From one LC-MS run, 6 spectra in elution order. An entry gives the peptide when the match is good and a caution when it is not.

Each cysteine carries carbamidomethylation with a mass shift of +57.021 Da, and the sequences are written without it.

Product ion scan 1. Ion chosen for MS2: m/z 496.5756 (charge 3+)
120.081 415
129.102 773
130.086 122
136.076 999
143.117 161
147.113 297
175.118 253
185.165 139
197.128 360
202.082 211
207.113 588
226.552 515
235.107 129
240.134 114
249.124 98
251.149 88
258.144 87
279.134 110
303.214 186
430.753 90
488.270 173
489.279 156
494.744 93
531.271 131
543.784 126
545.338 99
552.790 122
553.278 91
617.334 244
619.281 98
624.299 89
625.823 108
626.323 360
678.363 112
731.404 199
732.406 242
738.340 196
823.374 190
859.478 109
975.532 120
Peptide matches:
1) QLEEHINAYNEK	high
Monoisotopic mass: 1486.7052 Da | Backbone bonds with an ion: 4 of 11 | From protein: Methyl-accepting chemotaxis protein (CBS1_08995, A0ABX5QU92) | Residues whose order the peaks leave open: Q1-E4, H5-I6, A8-E11
Peak identities: 129.102 is y1-H2O | 130.086 is y1-NH3 | 136.076 is imm Y | 147.113 is y1 | 258.144 is y2-H2O | 494.744 is y8²⁺ | 619.281 is b5-H2O | 624.299 is y5 | 738.340 is y6

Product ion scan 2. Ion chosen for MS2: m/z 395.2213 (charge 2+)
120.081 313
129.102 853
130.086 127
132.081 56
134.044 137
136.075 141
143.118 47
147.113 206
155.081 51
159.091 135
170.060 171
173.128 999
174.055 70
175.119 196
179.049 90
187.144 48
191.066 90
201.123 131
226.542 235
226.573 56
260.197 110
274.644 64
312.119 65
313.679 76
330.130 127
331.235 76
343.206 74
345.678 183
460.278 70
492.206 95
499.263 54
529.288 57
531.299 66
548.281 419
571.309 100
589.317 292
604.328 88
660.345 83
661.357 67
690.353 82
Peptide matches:
1) SLEEALK	high
Monoisotopic mass: 788.4280 Da | Backbone bonds with an ion: 5 of 6 | Residues whose order the peaks leave open: S1-L2
Peak identities: 129.102 is y1-H2O | 130.086 is y1-NH3 | 147.113 is y1 | 173.128 is a2 | 201.123 is b2 | 260.197 is y2 | 312.119 is int. EEA-H2O | 330.130 is int. EEA | 331.235 is y3 | 460.278 is y4 | 571.309 is y5-H2O | 589.317 is y5

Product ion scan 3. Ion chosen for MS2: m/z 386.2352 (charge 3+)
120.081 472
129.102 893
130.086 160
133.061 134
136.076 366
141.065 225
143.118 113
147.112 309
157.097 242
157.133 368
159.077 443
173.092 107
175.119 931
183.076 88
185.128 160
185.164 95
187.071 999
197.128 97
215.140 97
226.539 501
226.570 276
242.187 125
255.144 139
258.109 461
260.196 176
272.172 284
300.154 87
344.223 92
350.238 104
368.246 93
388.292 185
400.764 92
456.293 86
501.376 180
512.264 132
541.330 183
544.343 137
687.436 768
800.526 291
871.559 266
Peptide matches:
1) VGEALGEIKLK	very high
Monoisotopic mass: 1155.6863 Da | Backbone bonds with an ion: 8 of 10 | From protein: TldD/PmbA family protein (CBS1_07075, A0ABX5QSL0) | Residues whose order the peaks leave open: V1-G2, G6-E7
Peak identities: 129.102 is a2 | 130.086 is y1-NH3 | 147.112 is y1 | 157.097 is b2 | 242.187 is y2-H2O | 258.109 is int. GEA | 260.196 is y2 | 300.154 is int. LGE | 344.223 is y6²⁺ | 388.292 is y3 | 400.764 is y7²⁺ | 501.376 is y4 | 687.436 is y6 | 800.526 is y7 | 871.559 is y8

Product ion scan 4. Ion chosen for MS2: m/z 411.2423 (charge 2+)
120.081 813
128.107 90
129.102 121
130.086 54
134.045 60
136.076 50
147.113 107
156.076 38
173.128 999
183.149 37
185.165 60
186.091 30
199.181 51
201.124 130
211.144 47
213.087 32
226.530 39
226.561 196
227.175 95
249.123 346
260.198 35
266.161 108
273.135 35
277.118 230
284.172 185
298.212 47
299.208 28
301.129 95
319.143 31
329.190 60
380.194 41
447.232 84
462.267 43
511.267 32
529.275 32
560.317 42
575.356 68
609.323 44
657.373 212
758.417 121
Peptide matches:
1) VILDFSK	very low
2) VIFLDSK	very low
Peak identities (top candidate): 120.081 is imm F | 129.102 is y1-H2O | 130.086 is y1-NH3 | 147.113 is y1 | 185.165 is a2 | 609.323 is y5 | 657.373 is b6-H2O

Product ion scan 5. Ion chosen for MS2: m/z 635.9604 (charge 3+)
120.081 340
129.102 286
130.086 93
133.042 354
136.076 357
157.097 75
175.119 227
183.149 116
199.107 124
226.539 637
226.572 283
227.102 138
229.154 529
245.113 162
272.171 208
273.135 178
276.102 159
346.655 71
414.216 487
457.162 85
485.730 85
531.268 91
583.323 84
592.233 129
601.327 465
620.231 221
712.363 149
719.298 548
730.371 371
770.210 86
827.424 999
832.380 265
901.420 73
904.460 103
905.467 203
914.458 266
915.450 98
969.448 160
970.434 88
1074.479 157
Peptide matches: unknown

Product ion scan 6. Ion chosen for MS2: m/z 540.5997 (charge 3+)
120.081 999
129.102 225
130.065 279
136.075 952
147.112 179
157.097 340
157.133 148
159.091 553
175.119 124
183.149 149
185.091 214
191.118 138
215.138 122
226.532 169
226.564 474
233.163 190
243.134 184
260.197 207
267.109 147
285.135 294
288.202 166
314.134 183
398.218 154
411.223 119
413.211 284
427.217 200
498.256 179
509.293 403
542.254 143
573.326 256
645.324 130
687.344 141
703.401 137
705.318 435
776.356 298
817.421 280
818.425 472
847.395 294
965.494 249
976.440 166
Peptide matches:
1) FHIYEGWNPTDIK	moderate
Peak identities: 120.081 is imm F | 129.102 is y1-H2O | 136.075 is imm Y | 147.112 is y1 | 159.091 is imm W | 260.197 is y2 | 285.135 is b2 | 314.134 is int. PTD | 398.218 is b3 | 573.326 is y5
Probably mixed in: SPLEAFEAAYEHEK, 3+, precursor 540.92. Ions: 185.091 is b2 | 413.211 is y3 | 427.217 is b4 | 498.256 is b5 | 542.254 is y4 | 645.324 is b6 | 705.318 is y5 | 776.356 is y6 | 847.395 is y7 | 976.440 is y8

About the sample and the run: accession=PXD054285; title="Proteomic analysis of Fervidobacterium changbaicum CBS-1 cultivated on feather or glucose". Derived from Fervidobacterium changbaicum. Recorded for this sample: strain: CBS-1; genome: CP026721. Cleaved with trypsin. The instrument was Orbitrap Exploris 480.